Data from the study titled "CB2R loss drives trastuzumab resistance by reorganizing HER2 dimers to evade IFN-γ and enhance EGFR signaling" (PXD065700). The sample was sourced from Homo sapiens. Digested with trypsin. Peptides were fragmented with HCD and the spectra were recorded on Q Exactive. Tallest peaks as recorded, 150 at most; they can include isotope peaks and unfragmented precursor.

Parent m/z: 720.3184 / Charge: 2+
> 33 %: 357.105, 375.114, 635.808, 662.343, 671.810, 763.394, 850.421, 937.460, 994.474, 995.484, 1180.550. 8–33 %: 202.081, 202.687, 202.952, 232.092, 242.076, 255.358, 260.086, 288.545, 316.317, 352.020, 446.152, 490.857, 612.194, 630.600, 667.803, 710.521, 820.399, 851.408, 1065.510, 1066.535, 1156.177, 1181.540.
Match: (cam)-DSDAGSSTPTTSTR, 70%
Peaks accounted for: y6 (662.343), y7 (763.394), y8 (850.421), y9 (937.460), y10 (994.474), y11 (1065.510), y12 (1180.550), b2 (260.086), b3 (375.114), b4 (446.152), b2-H2O (242.076), b3-H2O (357.105), a2 (232.092), y10 isotope (995.484)